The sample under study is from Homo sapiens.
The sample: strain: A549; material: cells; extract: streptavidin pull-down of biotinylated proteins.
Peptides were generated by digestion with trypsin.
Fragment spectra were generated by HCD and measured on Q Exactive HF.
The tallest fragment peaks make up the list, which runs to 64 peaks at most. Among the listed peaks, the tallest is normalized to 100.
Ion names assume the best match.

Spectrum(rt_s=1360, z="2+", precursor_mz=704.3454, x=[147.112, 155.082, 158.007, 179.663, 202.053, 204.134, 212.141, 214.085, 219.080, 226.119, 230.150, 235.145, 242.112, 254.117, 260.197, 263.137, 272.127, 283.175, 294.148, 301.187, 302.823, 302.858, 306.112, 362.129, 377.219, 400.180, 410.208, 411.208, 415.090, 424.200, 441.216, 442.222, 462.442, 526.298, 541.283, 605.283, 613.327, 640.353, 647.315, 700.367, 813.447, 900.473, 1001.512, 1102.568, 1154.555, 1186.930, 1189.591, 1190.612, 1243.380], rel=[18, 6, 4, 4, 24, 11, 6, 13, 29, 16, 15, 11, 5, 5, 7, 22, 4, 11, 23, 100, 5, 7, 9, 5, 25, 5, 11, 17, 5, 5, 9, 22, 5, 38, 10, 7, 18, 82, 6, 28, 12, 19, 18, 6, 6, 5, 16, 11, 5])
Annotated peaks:
- 147.112: y1
- 204.134: y2
- 301.187: y3
- 526.298: y5
- 613.327: y6
- 700.367: y7
- 813.447: y8
- 900.473: y9
- 1001.512: y10
- 1102.568: y11
- 1189.591: y12
- 219.080: b2
- 306.112: b3
- 283.175: y3-H2O
- 442.222: y9-NH3^2
- 155.082: b2-CH4SO
- 242.112: b3-CH4SO
- 226.119: int. PQ
- 400.180: int. SSPQ
Peptide: AM[+15.9949]STTSISSPQPGK
Reliability: 0.99
Chemical formula: C57H98N16O23S | Mass error: +3.6 ppm | Matched intensity: 52% | Bond coverage: 11 of 13 | Protein: Drebrin-like protein (DBNL, Q9UJU6) | Position in protein: 267-280 | Protein's organism: Homo sapiens | Measured neutral mass: 1406.676 Da